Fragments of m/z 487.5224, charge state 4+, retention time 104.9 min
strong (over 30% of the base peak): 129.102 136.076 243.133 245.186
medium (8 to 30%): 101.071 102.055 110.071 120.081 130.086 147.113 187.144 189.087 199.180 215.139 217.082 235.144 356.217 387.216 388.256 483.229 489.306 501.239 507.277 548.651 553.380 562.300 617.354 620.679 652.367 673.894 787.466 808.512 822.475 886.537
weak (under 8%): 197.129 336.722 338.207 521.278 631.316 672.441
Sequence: TILGTMPAFEVSLQALQK, probability 90%
Mods: none
Molecular formula: C88H147N21O26S
Matched intensity: 32%
Bond coverage: 5 of 17
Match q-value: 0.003
Protein: Apolipoprotein B-100 (APOB, P04114)
Position in protein: 2592-2609
Taxon: Homo sapiens
Residues the ladder does not order: T1-I2, L3-E10, S12-A15, L16-Q17
Peak assignments:
- y1, 147.113
- y3, 388.256
- y7, 787.466
- y8, 886.537
- b2, 215.139
- y1-H2O, 129.102
- y1-NH3, 130.086
- b2-H2O, 197.129
- a2, 187.144
- imm Q, 101.071
- imm E, 102.055
- imm F, 120.081

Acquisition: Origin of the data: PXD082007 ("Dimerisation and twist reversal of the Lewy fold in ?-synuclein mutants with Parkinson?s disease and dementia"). Origin (species): Homo sapiens. Sample conditions: material: brain; extract: sarkosyl-insoluble fraction; method: label-free LC-MS/MS, Q Exactive Plus. Digest: trypsin. MS/MS fragmentation: HCD.